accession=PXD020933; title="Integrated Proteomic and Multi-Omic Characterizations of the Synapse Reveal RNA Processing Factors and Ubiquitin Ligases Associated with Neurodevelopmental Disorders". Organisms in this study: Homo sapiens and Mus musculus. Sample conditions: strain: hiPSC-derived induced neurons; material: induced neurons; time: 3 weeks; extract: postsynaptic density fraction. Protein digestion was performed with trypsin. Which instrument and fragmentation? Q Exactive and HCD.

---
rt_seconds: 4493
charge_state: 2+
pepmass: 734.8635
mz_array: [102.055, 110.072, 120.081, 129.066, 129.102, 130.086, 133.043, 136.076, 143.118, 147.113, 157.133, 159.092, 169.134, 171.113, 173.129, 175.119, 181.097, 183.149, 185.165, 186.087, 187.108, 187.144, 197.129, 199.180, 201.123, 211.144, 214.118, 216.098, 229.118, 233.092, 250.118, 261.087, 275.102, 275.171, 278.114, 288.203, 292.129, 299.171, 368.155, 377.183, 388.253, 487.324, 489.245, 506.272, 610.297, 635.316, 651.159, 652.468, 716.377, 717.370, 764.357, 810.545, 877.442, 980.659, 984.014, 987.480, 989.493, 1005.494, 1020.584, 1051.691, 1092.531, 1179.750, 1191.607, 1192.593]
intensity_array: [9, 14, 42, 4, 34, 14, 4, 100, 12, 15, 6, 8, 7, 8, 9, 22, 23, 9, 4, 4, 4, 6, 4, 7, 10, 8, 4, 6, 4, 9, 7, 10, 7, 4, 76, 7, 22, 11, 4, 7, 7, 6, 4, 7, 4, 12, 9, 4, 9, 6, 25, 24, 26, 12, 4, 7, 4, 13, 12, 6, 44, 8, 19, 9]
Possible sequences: {"YNVSQLEEW[+31.9898]LR": "high"}
Mods: dioxidation on W9; Chemical formula: C65H97N17O22; Monoisotopic mass: 1467.6994 Da
Identified fragments: 175.119: y1 | 288.203: y2 | 506.272: y3 | 635.316: y4 | 764.357: y5 | 877.442: y6 | 1005.494: y7 | 1092.531: y8 | 1191.607: y9 | 278.114: b2 | 377.183: b3 | 489.245: y3-NH3 | 261.087: b2-NH3 | 250.118: a2 | 187.108: int(VS) | 214.118: int(NV) | 216.098: int(SQ) | 102.055: imm(E) | 136.076: imm(Y) | 159.092: imm(W)